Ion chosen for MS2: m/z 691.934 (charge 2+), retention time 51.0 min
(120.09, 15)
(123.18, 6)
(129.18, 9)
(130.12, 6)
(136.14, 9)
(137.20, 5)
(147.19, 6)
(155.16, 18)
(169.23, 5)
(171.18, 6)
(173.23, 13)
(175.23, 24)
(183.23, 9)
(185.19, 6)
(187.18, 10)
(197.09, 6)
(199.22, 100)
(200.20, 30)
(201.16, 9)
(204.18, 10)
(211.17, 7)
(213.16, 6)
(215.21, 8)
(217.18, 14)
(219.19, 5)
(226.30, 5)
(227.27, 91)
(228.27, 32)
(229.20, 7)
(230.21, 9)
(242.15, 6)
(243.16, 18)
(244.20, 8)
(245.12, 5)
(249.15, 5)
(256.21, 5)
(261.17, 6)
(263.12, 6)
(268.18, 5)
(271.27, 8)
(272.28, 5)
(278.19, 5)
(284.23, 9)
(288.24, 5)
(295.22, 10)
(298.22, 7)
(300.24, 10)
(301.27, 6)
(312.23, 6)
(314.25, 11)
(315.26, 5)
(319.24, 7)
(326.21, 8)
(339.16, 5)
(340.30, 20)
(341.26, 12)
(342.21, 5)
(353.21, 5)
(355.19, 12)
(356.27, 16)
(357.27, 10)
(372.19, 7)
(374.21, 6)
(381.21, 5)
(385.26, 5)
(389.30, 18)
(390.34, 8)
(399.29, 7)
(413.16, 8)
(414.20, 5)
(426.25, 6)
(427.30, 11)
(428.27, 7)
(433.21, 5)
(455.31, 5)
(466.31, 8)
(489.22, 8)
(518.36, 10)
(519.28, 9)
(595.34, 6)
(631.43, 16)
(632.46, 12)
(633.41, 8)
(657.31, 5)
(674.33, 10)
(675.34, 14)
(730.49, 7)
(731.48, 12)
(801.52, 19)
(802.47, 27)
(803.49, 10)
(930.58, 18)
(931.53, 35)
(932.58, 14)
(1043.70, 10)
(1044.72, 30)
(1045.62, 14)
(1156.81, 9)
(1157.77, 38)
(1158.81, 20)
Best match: IILLEAVLETIR
Certainty: high
Formula: C64H115N15O18
Intensity explained: 30%
Bonds covered: 10 of 11
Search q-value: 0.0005
Source protein: (S)-3-amino-2-methylpropionate transaminase (LOC408955, A0A7M7R6J8)
Location: 391-402
Protein's organism: Apis mellifera
Residues whose order the peaks leave open: none
Peak labels:
175.23 → y1+
288.24 → y2+
389.30 → y3+
518.36 → y4+
631.43 → y5+
730.49 → y6+
801.52 → y7+
930.58 → y8+
1043.70 → y9+
1156.81 → y10+
227.27 → b2+
340.30 → b3+
271.27 → y2-NH3+
372.19 → y3-NH3+
199.22 → a2+
312.23 → a3+

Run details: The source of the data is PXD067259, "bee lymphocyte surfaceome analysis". Sample source (organism): Apis mellifera. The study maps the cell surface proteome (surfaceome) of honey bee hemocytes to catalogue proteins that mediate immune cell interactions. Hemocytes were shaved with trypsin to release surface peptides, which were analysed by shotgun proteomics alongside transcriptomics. Experimental condition: material: hemocytes; extract: cell-surface tryptic shaving peptides. Cleavage enzyme: trypsin. Data were collected with HCD fragmentation on Orbitrap Exploris 240. The fragment scans are low resolution (about ±0.5 m/z).